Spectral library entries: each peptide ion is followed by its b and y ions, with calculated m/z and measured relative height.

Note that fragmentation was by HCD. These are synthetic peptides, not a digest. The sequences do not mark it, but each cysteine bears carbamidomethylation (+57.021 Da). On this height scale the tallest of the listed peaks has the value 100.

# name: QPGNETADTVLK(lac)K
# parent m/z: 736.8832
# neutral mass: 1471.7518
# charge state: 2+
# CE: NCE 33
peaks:
147.113=59 y1; 226.119=6 b2; 283.140=3 b3;
347.229=100 y2; 460.313=59 y3; 559.381=14 y4;
660.429=30 y5; 672.854=11 y12++; 775.456=24 y6;
846.493=49 y7; 947.541=49 y8; 1076.583=18 y9;
1126.537=13 b11; 1190.626=4 y10; 1247.648=20 y11

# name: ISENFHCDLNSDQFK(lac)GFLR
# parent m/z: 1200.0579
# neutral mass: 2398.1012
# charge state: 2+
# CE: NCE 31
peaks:
175.119=100 y1; 201.123=10 b2; 288.203=45 y2;
330.166=8 b3; 435.271=13 y3; 444.209=33 b4;
492.293=79 y4; 585.301=9 y9++; 591.277=18 b5;
692.409=47 y5; 728.336=59 b6; 756.378=5 y12++;
836.393=1 y13++; 839.477=19 y6; 904.923=2 y14++;
967.536=98 y7; 1082.563=34 y8; 1116.478=4 b9;
1169.595=57 y9; 1283.638=49 y10; 1396.722=58 y11;
1432.580=1 b12; 1511.749=44 y12; 1707.707=1 b14;
1964.844=14 b16

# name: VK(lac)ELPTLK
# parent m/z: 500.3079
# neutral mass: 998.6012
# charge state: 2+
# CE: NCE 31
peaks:
147.113=38 y1; 260.197=21 y2; 300.192=60 b2;
320.189=2 b5++; 361.245=6 y3; 370.713=1 b6++;
427.255=1 b7++; 429.234=27 b3; 450.774=29 y7++;
458.297=78 y4; 542.318=12 b4; 571.381=29 y5;
639.371=3 b5; 700.424=100 y6; 740.419=5 b6;
853.503=1 b7; 900.540=40 y7

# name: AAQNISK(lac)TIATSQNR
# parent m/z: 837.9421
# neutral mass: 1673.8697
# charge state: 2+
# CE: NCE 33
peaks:
143.081=5 b2; 175.119=6 y1; 271.140=8 b3;
289.162=2 y2; 385.183=21 b4; 417.220=3 y3;
498.267=14 b5; 504.252=14 y4; 585.299=2 b6;
605.300=21 y5; 676.337=35 y6; 789.421=24 y7;
890.469=46 y8; 1090.585=23 y9; 1177.617=100 y10;
1290.701=19 y11; 1404.744=17 y12

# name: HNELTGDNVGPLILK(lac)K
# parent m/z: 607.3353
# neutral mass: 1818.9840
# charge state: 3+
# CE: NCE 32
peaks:
147.113=80 y1; 252.109=26 b2; 298.145=6 b5++;
347.229=53 y2; 381.152=12 b3; 392.271=29 y6++;
420.781=10 y7++; 441.191=3 b8++; 460.313=51 y3;
490.725=11 b9++; 494.236=30 b4; 573.397=57 y4;
595.283=15 b5; 652.305=28 b6; 686.481=24 y5;
767.332=33 b7; 783.534=29 y6; 840.555=89 y7;
881.375=100 b8; 980.443=11 b9; 1037.465=22 b10;
1053.667=2 y9; 1360.686=2 b13